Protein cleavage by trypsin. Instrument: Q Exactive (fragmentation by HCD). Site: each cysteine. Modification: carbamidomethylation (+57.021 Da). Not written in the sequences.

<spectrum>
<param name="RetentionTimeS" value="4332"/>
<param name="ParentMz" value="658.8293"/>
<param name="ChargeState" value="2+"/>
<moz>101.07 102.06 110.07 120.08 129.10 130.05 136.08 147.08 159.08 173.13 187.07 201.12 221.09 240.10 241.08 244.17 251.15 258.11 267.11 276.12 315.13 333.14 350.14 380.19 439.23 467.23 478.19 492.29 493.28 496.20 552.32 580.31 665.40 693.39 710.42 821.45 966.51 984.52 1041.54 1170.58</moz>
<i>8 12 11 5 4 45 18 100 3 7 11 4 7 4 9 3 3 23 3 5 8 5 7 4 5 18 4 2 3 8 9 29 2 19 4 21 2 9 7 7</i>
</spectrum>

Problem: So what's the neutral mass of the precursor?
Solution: 1315.644 Da, from (m/z − 1.00728) × 2.

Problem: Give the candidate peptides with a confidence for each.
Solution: SLEHLLQYGEQ (firm)

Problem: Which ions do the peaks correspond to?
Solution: 101.07 (imm(Q)) | 102.06 (imm(E)) | 110.07 (imm(H)) | 130.05 (y1-NH3) | 136.08 (imm(Y)) | 147.08 (y1) | 159.08 (int GE-CO) | 173.13 (a2) | 187.07 (int GE) | 201.12 (b2) | 221.09 (int YG) | 251.15 (int HL) | 258.11 (y2-H2O) | 267.11 (int EH) | 276.12 (y2) | 315.13 (y3-H2O) | 333.14 (y3) | 350.14 (int YGE) | 380.19 (int LEH) | 439.23 (a4) | 467.23 (b4) | 478.19 (y4-H2O) | 493.28 (int LEHL) | 496.20 (y4) | 552.32 (a5) | 580.31 (b5) | 665.40 (a6) | 693.39 (b6) | 821.45 (b7) | 966.51 (b8-H2O) | 984.52 (b8) | 1041.54 (b9) | 1170.58 (b10)

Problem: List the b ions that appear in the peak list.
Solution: b2, b4, b5, b6, b7, b8, b9 and b10.

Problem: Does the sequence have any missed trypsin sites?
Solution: None.

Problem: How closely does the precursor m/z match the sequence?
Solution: Calculation gives m/z 658.8277, hence an error of +2.4 ppm.

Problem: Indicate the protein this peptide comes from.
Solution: 26S proteasome non-ATPase regulatory subunit 2 homolog (AXG93_1513s1070, A0A176WAY2), residues 755 to 765 (not unique: other genes encoding it, 1).